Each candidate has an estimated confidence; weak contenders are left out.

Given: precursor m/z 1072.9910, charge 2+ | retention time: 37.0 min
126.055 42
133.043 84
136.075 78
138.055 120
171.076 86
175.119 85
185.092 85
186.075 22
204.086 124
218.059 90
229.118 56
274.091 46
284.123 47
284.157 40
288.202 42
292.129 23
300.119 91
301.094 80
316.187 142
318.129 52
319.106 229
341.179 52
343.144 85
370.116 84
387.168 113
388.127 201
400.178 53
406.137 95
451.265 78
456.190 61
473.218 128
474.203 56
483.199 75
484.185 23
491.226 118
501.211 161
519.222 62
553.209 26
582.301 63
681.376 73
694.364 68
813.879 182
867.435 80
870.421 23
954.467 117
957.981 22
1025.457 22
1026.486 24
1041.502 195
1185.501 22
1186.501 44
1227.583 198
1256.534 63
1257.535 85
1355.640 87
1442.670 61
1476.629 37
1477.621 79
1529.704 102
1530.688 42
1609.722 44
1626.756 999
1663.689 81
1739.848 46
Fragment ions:
* 133.043 = a1
* 136.075 = immonium Y
* 175.119 = y1
* 185.092 = int. PS
* 218.059 = b2
* 229.118 = int. EV
* 288.202 = y2
* 301.094 = b3-H2O
* 319.106 = b3
* 388.127 = b4-H2O
* 406.137 = b4
* 451.265 = y3
* 491.226 = a5
* 501.211 = b5-H2O
* 519.222 = b5
* 582.301 = y4
* 681.376 = y5
* 813.879 = y14^2+
* 867.435 = y7
* 870.421 = y15^2+
* 954.467 = y8
* 1041.502 = y9
* 1227.583 = y10
* 1355.640 = y11
* 1442.670 = y12
* 1529.704 = y13
* 1609.722 = y14-NH3
* 1626.756 = y14
* 1739.848 = y15
Best match: C[Carbamidomethyl]GTSLPSSQWSSGEVMYLR
Confidence in the match: 99%
Alternative assignments: none in contention
PTMs: carbamidomethylation on C1 | Elemental formula: C91H141N25O31S2 | Explained intensity: 64% | Bonds covered: 16 of 18 | Protein match: Cubilin (CUBN, O60494) | Organism: Homo sapiens | Precursor neutral mass: 2143.967 Da | Residues the ladder does not order: C1-G2, G13-E14

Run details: Taxonomy: Homo sapiens. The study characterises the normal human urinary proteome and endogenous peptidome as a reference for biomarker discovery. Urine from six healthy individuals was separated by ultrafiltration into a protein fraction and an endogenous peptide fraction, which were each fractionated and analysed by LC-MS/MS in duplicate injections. Experimental condition: material: urine; clinical group: healthy; extract: protein fraction (ultrafiltration retentate, digested); fraction: fraction 3-5; method: LC-MS/MS, Q Exactive. Fragmentation by HCD.